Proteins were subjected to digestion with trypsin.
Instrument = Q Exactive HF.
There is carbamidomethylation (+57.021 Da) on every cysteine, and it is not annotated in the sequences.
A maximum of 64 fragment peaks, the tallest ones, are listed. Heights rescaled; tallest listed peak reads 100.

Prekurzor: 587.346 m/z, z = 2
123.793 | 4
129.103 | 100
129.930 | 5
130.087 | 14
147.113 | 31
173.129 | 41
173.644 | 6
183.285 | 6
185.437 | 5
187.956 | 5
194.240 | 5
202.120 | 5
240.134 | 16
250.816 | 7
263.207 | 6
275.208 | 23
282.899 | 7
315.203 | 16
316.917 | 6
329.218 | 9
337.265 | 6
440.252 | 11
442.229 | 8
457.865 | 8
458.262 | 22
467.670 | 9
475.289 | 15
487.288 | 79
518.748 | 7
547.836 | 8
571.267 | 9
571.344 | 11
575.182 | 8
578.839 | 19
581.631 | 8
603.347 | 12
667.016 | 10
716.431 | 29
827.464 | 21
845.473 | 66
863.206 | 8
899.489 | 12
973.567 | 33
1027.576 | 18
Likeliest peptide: SLKEIQAEKK
ID confidence: 99%
Mods: none
Formula: C51H92N14O17
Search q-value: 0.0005
Peak assignments:
y_1-H2O	129.103
y_1-NH3	130.087
y_1	147.113
a_2	173.129
y_2	275.208
b_3	329.218
b_4-H2O	440.252
internal EIQA	442.229
b_4	458.262
y_4	475.289
y_8++	487.288
b_5	571.344
p-NH3++	578.839
y_5	603.347
y_6	716.431
y_7-H2O	827.464
y_7	845.473
b_8	899.489
y_8	973.567
b_9	1027.576